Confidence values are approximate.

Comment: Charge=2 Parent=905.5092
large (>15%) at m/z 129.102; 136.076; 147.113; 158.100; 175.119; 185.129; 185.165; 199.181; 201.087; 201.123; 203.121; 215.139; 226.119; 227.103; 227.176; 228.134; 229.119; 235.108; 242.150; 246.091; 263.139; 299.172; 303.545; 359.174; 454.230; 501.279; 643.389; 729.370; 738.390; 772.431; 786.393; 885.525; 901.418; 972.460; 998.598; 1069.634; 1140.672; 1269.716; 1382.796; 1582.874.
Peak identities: y1 175.119, b2 228.134, b3 299.172, y6 643.389, y7 772.431, y9 998.598, y10 1069.634, y11 1140.672, y12 1269.716, y13 1382.796, y15 1582.874
Sequences that fit: {"VQAEIEAALIEQGAVIR": "99%"}
Elemental formula: C79H136N22O26
Error: +2.3 ppm
Bonds covered: 10 of 16
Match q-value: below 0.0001
Observed mass: 1809.004 Da
Order not fixed by the main ion series: V1-Q2, Q12-I16

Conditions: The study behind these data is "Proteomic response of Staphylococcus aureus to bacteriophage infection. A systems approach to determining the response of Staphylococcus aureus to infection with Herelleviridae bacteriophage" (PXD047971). Material from Staphylococcus aureus was analysed. Recorded for this sample: strain: SA191REV (sequence type 239); material: cells; medium: LB. Protein digestion was performed with trypsin. Acquisition was done on Q Exactive HF.